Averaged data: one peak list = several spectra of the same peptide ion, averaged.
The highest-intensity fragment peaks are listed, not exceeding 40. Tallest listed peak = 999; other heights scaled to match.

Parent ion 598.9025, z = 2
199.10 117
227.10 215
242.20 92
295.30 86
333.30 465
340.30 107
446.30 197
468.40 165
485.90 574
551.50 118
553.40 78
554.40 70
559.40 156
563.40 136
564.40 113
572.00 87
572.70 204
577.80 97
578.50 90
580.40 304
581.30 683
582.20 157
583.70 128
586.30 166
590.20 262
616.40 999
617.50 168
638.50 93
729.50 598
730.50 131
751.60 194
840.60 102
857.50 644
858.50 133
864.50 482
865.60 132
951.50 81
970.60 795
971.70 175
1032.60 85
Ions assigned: y3 +SVK = 333.30; y4 +L = 446.30; y5 +L = 559.40; y6 +G = 616.40; y7 +L = 729.50; y8 +Q = 857.50; y9 +I = 970.60; y9^2 = 485.90; b2 +LL = 227.10; b3 +I = 340.30; b4 +Q = 468.40; b5 +L = 581.30; b6 +G = 638.50; b7 +L = 751.60; b8 +L = 864.50; b9 +S = 951.50; y8-17 = 840.60; b5-18 = 563.40; b10-18 = 1032.60; a2 = 199.10; a5 = 553.40; precursor-18^2 = 590.20; b5 M+1 = 582.20; y6 M+1 = 617.50; y7 M+1 = 730.50; y8 M+1 = 858.50; b8 M+1 = 865.60; y9 M+1 = 971.70
Interpretation: LLIQLGLLSVK [0.99]
Mods: none
Monoisotopic mass: 1195.7904 Da
Explained intensity: 84%
Backbone bonds with an ion: 8 of 10
Species: Schizosaccharomyces pombe
Order not shown by the fragments: V10-K11

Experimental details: Organism(s): Schizosaccharomyces pombe. Method used for fragmentation: CID. The fragment scans are low resolution (about ±0.5 m/z).